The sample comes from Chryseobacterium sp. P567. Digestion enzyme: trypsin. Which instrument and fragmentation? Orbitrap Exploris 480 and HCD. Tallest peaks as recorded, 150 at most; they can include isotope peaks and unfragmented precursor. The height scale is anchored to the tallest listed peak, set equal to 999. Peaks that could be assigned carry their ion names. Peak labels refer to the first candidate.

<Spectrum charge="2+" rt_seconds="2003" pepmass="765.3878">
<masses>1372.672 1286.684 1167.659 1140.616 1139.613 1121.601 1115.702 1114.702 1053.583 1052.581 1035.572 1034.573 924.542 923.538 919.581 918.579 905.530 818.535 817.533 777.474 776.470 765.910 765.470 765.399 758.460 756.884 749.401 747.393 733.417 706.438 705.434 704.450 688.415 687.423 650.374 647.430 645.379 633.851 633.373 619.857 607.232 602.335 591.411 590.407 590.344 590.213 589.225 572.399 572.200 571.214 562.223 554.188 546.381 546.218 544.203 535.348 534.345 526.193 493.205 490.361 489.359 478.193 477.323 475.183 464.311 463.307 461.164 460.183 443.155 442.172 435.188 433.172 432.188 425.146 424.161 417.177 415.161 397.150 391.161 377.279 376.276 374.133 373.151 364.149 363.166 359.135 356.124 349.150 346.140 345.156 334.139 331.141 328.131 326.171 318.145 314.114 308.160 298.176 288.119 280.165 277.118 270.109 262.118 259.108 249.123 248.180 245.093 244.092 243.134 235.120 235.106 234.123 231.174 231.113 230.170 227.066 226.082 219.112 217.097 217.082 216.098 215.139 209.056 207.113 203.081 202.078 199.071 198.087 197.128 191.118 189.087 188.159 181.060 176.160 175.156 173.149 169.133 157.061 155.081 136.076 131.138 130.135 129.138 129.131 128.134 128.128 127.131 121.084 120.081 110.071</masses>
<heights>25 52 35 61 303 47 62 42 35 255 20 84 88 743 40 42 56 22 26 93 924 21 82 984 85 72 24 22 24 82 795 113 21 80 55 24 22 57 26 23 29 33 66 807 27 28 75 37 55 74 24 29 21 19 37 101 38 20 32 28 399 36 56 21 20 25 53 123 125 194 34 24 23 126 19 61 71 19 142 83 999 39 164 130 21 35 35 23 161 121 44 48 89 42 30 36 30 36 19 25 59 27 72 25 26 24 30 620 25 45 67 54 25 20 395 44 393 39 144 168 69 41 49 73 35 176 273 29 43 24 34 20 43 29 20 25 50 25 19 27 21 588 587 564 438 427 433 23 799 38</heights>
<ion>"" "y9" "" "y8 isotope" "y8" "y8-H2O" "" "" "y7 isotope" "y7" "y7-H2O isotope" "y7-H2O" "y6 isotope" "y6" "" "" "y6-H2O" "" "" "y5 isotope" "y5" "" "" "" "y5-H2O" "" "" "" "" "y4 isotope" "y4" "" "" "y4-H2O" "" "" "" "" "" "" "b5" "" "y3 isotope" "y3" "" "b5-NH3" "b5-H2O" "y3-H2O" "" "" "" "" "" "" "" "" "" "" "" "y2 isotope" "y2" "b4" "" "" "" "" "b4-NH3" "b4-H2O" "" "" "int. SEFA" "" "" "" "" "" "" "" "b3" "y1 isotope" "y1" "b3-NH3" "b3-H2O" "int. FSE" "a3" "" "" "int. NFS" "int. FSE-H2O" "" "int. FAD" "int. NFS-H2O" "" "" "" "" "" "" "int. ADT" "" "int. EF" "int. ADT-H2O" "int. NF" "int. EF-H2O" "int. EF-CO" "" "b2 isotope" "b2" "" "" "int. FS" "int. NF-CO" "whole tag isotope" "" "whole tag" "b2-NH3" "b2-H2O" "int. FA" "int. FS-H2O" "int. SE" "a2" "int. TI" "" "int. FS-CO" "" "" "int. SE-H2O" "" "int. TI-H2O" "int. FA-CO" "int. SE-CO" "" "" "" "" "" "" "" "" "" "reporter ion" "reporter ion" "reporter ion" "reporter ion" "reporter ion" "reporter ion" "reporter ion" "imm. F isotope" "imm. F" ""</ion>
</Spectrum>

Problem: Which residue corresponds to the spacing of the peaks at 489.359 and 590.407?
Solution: Observed 101.048, residue mass 101.048, matched to threonine (T).

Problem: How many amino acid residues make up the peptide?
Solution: Its length is 11 residues.

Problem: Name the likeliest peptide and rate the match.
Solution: ENFSEFADTIK[TMT6plex]
How sure: 0.99

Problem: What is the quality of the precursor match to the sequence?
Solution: Referenced to the computed m/z of 765.3879, the error is -0.1 ppm.

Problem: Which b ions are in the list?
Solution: b2, b3, b4 and b5.

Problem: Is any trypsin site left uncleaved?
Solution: No missed cleavages.